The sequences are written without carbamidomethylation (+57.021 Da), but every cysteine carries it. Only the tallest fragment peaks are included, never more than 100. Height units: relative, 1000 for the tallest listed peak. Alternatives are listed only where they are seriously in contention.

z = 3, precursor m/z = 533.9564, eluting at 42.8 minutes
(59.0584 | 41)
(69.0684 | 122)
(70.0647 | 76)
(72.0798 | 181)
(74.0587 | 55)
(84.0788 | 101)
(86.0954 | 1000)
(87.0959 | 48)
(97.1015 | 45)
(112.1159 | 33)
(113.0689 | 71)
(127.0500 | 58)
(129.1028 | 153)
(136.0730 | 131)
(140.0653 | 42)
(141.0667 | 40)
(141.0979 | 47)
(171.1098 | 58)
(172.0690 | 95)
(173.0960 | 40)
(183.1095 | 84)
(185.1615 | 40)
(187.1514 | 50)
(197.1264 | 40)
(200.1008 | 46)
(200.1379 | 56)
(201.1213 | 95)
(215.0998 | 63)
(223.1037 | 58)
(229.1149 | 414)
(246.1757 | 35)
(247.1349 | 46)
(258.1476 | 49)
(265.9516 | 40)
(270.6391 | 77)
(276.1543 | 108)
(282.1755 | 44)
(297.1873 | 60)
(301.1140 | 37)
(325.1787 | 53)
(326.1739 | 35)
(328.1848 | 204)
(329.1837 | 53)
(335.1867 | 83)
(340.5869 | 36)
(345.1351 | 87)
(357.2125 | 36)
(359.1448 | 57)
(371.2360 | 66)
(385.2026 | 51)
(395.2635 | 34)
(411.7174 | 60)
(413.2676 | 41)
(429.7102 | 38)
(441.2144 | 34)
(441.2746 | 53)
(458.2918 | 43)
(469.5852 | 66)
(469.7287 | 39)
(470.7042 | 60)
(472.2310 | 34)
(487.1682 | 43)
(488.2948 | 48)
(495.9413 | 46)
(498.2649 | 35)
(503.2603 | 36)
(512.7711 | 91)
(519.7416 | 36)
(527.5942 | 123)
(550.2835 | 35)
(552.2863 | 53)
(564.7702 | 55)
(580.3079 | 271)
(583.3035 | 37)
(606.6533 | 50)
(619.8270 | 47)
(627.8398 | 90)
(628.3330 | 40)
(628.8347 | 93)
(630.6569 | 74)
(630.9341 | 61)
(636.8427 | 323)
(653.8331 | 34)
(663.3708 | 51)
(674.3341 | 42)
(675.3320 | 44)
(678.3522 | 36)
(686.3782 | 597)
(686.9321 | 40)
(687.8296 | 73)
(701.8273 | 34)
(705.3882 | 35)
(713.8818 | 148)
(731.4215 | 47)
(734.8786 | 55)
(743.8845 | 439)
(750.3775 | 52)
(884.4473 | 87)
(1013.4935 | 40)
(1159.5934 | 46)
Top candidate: no peptide assigned

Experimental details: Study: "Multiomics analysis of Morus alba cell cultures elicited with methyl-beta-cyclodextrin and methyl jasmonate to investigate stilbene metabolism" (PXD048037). Species: Morus alba. Sample details: material: suspension culture cells; extract: total protein, phenol extraction, tryptic digest. The sample was digested using trypsin. Spectra from 6550 iFunnel Q-TOF LC/MS, fragmentation method CID.